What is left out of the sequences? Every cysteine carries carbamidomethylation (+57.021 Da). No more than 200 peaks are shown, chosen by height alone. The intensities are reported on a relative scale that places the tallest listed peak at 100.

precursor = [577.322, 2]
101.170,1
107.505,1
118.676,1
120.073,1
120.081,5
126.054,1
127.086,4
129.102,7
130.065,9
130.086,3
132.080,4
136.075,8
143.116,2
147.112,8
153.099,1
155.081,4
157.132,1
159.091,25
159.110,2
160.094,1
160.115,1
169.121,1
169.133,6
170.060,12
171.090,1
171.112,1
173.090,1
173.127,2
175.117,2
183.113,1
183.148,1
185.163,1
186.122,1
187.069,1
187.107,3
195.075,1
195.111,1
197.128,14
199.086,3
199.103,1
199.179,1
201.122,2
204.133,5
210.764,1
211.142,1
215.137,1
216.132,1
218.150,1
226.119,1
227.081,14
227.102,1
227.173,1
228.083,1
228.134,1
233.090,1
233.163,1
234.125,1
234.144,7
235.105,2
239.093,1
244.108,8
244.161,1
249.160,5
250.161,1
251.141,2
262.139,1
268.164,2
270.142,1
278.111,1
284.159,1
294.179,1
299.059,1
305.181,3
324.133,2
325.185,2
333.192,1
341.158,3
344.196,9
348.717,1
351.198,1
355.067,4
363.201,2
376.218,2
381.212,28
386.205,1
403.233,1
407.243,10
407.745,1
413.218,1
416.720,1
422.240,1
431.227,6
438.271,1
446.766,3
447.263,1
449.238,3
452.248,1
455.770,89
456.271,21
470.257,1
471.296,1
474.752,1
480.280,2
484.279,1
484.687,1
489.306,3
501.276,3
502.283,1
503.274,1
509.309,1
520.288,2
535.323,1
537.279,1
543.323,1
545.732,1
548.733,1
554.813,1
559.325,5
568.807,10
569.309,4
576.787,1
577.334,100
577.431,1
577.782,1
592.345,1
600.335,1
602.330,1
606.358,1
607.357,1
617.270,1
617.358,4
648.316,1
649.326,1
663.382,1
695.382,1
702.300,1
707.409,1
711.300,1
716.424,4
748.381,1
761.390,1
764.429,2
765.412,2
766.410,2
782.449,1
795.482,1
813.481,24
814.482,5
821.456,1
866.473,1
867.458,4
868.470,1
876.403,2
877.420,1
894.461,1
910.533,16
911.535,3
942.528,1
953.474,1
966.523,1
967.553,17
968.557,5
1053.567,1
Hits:
  WGPPVQLATGK - 0.99
Backbone bonds with an ion: 10 of 10
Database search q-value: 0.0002
Observed mass: 1152.629 Da
Labelled peaks:
147.11 → y1
204.13 → y2
305.18 → y3
376.22 → y4
489.31 → y5
617.36 → y6
716.42 → y7
813.48 → y8
407.24 → y8^2+
910.53 → y9
455.77 → y9^2+
967.55 → y10
484.28 → y10^2+
244.11 → b2
341.16 → b3
537.28 → b5
129.10 → y1-H2O
130.09 → y1-NH3
186.12 → y2-H2O
187.11 → y2-NH3
471.30 → y5-H2O
600.34 → y6-NH3
446.77 → y9-H2O^2+
648.32 → b6-NH3
761.39 → b7-NH3
568.81 → p-NH3^2+
127.09 → GP-CO internal
155.08 → GP internal
169.13 → PV-CO internal
173.09 → AT internal
195.11 → PP internal
197.13 → PV internal
228.13 → VQ internal
294.18 → PPV internal
325.19 → PVQ internal
422.24 → PPVQ internal
438.27 → PVQL internal
509.31 → PVQLA internal
535.32 → PPVQL internal
606.36 → PPVQLA internal
159.09 → imm W
160.09 → imm W M+1
407.75 → y8^2+ M+1
447.26 → y9-H2O^2+ M+1
456.27 → y9^2+ M+1
569.31 → p-NH3^2+ M+1
607.36 → PPVQLA internal M+1
814.48 → y8 M+1
911.54 → y9 M+1
968.56 → y10 M+1

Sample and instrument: The specimen is from Marchantia polymorpha. Conditions of this sample: run type: fraction series; material: thallus with rhizoids; pooled conditions: Tak-1, Tak-2, Mpfer-1, Mpmri-1; extract: strong cation exchange fractionation; fraction: SCX fraction 6. The protease here was trypsin. The instrument was Q Exactive Plus, and the fragmentation method was HCD.